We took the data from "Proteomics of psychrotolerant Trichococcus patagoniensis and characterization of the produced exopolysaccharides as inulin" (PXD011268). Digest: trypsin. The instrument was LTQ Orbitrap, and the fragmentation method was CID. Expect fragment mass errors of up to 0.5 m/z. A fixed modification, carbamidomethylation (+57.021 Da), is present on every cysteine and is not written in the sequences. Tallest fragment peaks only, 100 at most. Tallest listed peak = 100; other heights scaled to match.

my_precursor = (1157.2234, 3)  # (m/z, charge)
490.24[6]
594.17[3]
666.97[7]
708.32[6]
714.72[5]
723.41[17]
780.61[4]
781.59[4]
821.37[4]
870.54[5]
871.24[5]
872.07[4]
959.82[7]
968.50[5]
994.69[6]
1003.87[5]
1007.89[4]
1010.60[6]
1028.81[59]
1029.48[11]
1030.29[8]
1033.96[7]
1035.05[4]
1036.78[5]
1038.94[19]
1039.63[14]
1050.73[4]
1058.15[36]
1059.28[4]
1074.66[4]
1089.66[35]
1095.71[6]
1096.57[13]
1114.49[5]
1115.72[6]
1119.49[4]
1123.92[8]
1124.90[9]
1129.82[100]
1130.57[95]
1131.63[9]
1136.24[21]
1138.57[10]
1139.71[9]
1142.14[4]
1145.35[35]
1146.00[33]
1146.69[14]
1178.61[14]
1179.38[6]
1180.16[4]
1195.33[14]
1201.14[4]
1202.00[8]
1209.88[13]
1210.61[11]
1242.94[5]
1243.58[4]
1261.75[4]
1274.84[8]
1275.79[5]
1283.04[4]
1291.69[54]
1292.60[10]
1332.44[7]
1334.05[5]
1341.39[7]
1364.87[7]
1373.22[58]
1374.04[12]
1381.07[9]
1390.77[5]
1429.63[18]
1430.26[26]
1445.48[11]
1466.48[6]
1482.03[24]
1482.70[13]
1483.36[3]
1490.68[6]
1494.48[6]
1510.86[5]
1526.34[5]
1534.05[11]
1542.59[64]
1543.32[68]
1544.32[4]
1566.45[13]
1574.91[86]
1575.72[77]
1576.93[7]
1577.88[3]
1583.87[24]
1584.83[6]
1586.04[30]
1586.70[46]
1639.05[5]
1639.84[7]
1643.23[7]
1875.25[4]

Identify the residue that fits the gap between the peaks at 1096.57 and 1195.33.
Gap: 98.76 | Match: valine (V) | Residue mass: 99.07

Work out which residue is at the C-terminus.
R, that is, arginine.

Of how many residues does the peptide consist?
Number of residues: 30.

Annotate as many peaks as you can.
y4 490.24, y7 +ESD 821.37, y8 +M(ox) 968.50, y9 +Q 1096.57, y10 +V 1195.33, y11 +H 1332.44, y11^2 666.97, y12 +L 1445.48, y12^2 723.41, y17^2 1010.60, y18^2 +G 1038.94, y19^2 +T 1089.66, y20^2 +I 1146.00, y21^2 +Q 1209.88, y22^2 +Y 1291.69, y23^2 +Y 1373.22, y24^2 +L 1429.63, y26^2 +PE 1542.59, y26^3 1028.81, y27^2 +S 1586.70, y27^3 1058.15, b26^2 1490.68, b27^2 +A 1526.34, b28^2 +D 1583.87, b7-NH3 708.32, b28-H2O^2 1574.91, b21-H2O^2 or y10-NH3 1178.61, b24-H2O^2 or b24-NH3^2 1381.07

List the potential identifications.
- QGISPELYYQITGTTEKDLHVQM(ox)ESDADER, highly likely, 90%